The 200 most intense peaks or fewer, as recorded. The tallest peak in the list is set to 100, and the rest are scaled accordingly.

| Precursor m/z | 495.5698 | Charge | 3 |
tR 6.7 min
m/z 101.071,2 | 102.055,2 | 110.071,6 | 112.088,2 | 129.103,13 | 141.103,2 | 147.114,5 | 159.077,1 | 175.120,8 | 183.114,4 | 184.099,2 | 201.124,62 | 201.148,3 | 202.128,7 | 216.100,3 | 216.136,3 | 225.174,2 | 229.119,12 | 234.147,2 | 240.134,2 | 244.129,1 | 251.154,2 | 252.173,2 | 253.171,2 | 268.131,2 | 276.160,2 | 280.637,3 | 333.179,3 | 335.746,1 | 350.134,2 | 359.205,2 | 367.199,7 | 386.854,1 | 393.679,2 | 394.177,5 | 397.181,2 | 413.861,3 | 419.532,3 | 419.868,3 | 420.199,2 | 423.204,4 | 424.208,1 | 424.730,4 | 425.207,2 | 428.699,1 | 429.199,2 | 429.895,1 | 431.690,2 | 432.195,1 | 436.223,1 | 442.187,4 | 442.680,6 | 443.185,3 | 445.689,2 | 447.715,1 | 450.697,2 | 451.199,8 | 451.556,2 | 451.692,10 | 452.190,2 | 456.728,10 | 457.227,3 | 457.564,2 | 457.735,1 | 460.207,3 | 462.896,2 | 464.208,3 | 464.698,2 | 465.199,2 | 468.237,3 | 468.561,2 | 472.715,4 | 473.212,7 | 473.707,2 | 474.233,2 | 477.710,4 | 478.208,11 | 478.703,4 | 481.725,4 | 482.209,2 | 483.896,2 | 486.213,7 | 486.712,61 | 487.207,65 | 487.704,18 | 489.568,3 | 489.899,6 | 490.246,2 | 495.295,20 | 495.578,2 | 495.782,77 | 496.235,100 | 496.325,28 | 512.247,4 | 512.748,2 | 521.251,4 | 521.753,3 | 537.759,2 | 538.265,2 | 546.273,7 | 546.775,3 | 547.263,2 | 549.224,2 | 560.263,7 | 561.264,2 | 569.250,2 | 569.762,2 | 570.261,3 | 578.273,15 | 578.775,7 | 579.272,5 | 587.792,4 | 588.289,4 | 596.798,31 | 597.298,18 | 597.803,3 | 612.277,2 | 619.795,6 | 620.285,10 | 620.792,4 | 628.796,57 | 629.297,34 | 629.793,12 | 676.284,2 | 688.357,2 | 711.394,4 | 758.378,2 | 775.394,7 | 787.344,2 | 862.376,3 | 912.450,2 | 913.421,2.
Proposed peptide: DLTNEHSKHM(ox)TR, 99%
Modifications: oxidation on M10; Elemental formula: C59H97N21O22S; Calculated mass: 1483.6838 Da; Mass error: +2.6 ppm; Explained intensity: 40%; Bonds covered: 10 of 11; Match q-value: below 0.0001; Protein match: Small ribosomal subunit protein eS1 (rps3ae, Q6LZG0); Stretches of unproven order: M10-T11
Peak annotations: y(1) (175.12), y(3) (423.20), y(4) (560.26), y(4) 2+ (280.64), y(5) (688.36), y(6) (775.39), y(7) (912.45), y(7) 2+ (456.73), y(8) 2+ (521.25), y(9) 2+ (578.27), y(10) 2+ (628.80), y(10) 3+ (419.53), y(11) 3+ (457.23), b(2) (229.12), y(3)-CH4SO (359.21), y(6)-CH4SO (711.39), y(7)-CH4SO 2+ (424.73), y(8)-H2O 2+ (512.25), y(9)-CH4SO 2+ (546.27), y(9)-NH3 2+ (569.76), y(10)-CH4SO 2+ (596.80), y(10)-H2O 2+ (619.80), y(10)-NH3 2+ (620.29), a(2) (201.12), parent-H2O 3+ (489.57), parent-NH3 3+ (489.90), Imm-E (102.06), Imm-H (110.07), Imm-R-NH3 (112.09), a(2) M+1 (202.13), y(10) 3+ M+1 (419.87), y(10) 3+ M+2 (420.20), y(3) M+1 (424.21), y(11) 3+ M+1 (457.56), y(8)-H2O 2+ M+1 (512.75), y(8) 2+ M+1 (521.75), y(9)-CH4SO 2+ M+1 (546.78), y(4) M+1 (561.26), y(9)-NH3 2+ M+1 (570.26), y(9) 2+ M+1 (578.78), y(9) 2+ M+2 (579.27), y(10)-CH4SO 2+ M+1 (597.30), y(10)-CH4SO 2+ M+2 (597.80), y(10)-NH3 2+ M+1 (620.79), y(10) 2+ M+1 (629.30), y(10) 2+ M+2 (629.79)

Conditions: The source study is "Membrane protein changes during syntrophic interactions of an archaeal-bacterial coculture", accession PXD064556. Organisms in this study: Nitratidesulfovibrio vulgaris str. Hildenborough and Methanococcus maripaludis S2. Stationary-phase cells pelleted, washed, sonicated in Tris; 100 µg protein reduced, alkylated and trypsin-digested by protein aggregation capture; peptides analysed by EASY nanoLC1000 with Orbitrap Exploris 480 MS/MS, label-free. The sample: material: whole cells; medium: CCMA medium, anaerobic, 37 °C; time: stationary phase. The proteins underwent trypsin digestion. The instrument was Orbitrap Exploris 480, and the fragmentation method was HCD.